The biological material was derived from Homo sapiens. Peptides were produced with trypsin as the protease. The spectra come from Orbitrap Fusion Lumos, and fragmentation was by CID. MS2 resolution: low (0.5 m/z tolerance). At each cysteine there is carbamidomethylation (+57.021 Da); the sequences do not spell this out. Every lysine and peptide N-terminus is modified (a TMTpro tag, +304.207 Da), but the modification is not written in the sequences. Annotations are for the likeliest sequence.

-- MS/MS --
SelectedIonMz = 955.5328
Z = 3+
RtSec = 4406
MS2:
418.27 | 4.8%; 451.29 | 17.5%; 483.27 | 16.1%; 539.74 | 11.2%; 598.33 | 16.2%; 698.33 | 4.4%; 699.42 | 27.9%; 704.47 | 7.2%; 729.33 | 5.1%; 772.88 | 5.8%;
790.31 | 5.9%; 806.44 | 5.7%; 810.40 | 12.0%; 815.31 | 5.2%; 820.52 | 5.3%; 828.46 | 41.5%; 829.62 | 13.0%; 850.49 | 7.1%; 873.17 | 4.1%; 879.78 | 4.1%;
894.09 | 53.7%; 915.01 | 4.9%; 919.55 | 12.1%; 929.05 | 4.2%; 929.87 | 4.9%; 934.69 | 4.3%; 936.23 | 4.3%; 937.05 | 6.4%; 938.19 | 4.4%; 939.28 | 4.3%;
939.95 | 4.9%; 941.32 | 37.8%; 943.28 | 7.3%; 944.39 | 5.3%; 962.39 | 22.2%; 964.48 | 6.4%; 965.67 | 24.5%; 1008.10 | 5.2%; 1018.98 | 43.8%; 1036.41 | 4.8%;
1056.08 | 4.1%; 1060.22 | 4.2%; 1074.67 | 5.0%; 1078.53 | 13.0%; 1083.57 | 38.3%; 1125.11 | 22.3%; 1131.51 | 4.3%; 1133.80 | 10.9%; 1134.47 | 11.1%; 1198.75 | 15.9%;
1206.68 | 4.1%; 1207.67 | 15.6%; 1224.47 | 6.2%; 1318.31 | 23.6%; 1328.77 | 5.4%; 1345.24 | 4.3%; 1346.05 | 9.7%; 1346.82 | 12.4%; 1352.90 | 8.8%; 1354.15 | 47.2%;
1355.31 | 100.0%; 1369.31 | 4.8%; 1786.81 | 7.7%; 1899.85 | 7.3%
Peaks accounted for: 451.29 is y1+ +K | 598.33 is y2+ +F | 699.42 is y3+ +T | 828.46 is y4+ +E | 1078.53 is y6+ +HL | 539.74 is y6++ | 1207.67 is y7+ +E | 704.47 is y9++ +SL | 915.01 is y12++ +YEE | 1899.85 is y13+ +A | 1008.10 is y14++ +N(deam) | 418.27 is b1+ +L | 850.49 is b2+ +K | 965.67 is b3+ +N(deam) | 483.27 is b3++ | 1328.77 is b6+ +AYE | 729.33 is b7++ +E | 772.88 is b8++ +S | 1786.81 is b10+ +LE | 894.09 is b10++ | 962.39 is b11++ +H | 1018.98 is b12++ +L | 1083.57 is b13++ +E | 1134.47 is b14++ +T | 820.52 is b9-H2O++ | 1074.67 is b13-H2O++ | 1125.11 is b14-H2O++ | 1198.75 is b15-H2O++ | 810.40 is y4-H2O+ or y15-H2O+++ | 941.32 is y13-H2O++ or y5+
Best hit: LKN(deam)AYEESLEHLETFK (99%)
Modifications: deamidation on N3 | Monoisotopic mass: 2863.5789 Da | Precursor mass error: -0.8 ppm | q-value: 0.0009 | Precursor neutral mass: 2863.577 Da | Residues the ladder does not order: Y5-E6